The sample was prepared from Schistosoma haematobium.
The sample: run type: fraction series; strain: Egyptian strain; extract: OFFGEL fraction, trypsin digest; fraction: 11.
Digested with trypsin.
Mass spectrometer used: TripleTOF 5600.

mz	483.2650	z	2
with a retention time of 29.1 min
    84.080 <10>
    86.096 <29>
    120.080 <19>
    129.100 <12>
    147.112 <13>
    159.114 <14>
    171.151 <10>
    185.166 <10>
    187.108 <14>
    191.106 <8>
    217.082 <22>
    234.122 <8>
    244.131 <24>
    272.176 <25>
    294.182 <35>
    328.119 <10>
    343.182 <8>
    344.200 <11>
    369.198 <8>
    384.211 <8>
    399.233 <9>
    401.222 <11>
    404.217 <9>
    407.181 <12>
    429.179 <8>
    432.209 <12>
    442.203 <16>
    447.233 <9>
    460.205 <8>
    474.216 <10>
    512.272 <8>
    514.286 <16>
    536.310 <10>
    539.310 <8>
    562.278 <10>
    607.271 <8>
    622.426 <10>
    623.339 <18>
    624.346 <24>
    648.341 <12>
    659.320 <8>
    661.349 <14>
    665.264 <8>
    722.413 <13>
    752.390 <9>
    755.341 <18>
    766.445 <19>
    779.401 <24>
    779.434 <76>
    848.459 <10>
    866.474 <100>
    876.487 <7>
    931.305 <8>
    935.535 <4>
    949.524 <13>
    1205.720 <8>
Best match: VSGVSELFK
ID confidence: 0.99
Not ruled out: none found
PTMs: none; Elemental formula: C44H72N10O14; Monoisotopic mass: 964.5229 Da; Backbone bonds with an ion: 7 of 8; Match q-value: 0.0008; Precursor neutral mass: 964.515 Da; Stretches of unproven order: E6-L7
Peak annotations: 147.11 [y(1)+], 294.18 [y(2)+], 536.31 [y(4)+], 623.34 [y(5)+], 722.41 [y(6)+], 779.43 [y(7)+], 866.47 [y(8)+], 187.11 [b(2)+], 244.13 [b(3)+], 848.46 [y(8)-H2O+], 159.11 [a(2)+], 217.08 [int SE], 84.08 [Imm-K-NH3], 86.10 [Imm-L/I], 120.08 [Imm-F]